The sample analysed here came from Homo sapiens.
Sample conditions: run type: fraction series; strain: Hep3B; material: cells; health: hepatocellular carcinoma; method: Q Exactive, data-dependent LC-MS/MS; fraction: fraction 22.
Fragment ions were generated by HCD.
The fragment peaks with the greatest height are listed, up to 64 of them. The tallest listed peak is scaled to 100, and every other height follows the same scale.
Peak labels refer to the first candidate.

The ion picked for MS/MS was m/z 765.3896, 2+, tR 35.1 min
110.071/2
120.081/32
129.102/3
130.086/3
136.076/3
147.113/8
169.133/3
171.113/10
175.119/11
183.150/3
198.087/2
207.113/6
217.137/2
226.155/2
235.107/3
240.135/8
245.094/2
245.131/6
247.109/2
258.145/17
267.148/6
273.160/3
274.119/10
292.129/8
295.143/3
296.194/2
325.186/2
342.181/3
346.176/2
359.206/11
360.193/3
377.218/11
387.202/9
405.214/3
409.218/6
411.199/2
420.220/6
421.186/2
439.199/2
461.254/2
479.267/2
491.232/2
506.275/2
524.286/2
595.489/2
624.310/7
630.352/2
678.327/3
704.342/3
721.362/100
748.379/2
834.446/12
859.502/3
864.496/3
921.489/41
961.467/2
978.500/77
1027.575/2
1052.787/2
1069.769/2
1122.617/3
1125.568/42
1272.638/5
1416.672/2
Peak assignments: y1 175.119, y4 420.220, y6 624.310, y7 721.362, y8 834.446, y10 978.500, y11 1125.568, y12 1272.638, b2 171.113, b3 258.145, b4 405.214, y7-NH3 704.342, y8-NH3^2+ 409.218, y10-NH3 961.467, b3-H2O 240.135, b4-H2O 387.202, b7-H2O 678.327, a4 377.218, internal-SF-CO 207.113, internal-SF 235.107, internal-FF-CO 267.148, internal-GSF-H2O 274.119, internal-GSF 292.129, internal-FF 295.143, internal-GSFF 439.199, F immonium 120.081
Plausible peptides:
1. LGSFFGSLPGFSSAR (very high, 99%)
Chemical formula: C71H104N18O20; Theoretical neutral mass: 1528.7674 Da; Error: -1.8 ppm; Bonds covered: 9 of 14; Source protein: Perilipin-4 (PLIN4, Q96Q06); Observed mass: 1528.765 Da; Order not fixed by the main ion series: L1-G2, G6-S7, G10-F11, S12-A14